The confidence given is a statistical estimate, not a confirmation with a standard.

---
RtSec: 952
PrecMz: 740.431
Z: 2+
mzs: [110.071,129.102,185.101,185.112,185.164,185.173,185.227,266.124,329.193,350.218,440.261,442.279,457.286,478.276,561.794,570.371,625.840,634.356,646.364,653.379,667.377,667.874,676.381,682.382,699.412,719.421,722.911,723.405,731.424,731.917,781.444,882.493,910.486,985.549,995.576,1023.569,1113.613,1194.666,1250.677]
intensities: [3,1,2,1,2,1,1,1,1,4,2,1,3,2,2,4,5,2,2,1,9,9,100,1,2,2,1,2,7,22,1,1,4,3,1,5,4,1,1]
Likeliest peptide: VLHQFRELPGRK
Confidence in the match: confident, 99%
Modifications: none | Chemical formula: C67H110N22O16 | Protein: NADH dehydrogenase [ubiquinone] 1 alpha subcomplex subunit 10, mitochondrial (NDUFA10, O95299) | Organism: Homo sapiens
Peaks accounted for:
* 731.917 = prec-NH3^2+
* 667.874 = b(11)^2+ M+1
* 667.377 = b(11)^2+
* 731.424 = prec-H2O^2+
* 625.840 = y(10)-NH3^2+
* 1023.569 = b(8)
* 910.486 = b(7)
* 350.218 = b(3)
* 570.371 = y(5)
* 1113.613 = y(9)-NH3
* 110.071 = immonium H
* 457.286 = y(4)
* 985.549 = y(8)-NH3
* 440.261 = y(4)-NH3
* 634.356 = y(10)^2+
* 185.164 = a(2)
* 699.412 = y(6)
* 478.276 = b(4)
* 995.576 = a(8)
* 129.102 = y(1)-H2O
* 882.493 = a(7)
* 1250.677 = y(10)-NH3
* 781.444 = b(6)
* 682.382 = y(6)-NH3

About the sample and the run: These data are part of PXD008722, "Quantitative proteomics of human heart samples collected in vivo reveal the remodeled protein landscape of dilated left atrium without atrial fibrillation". The sample under study is from Homo sapiens. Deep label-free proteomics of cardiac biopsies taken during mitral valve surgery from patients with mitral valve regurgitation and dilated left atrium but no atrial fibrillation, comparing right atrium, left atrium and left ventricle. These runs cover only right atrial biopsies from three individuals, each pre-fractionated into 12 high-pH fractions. Sample details: material: right atrium biopsy; clinical group: mitral valve regurgitation; fraction: 6. Digestion was done with trypsin. Instrument: Q Exactive (fragmentation by HCD).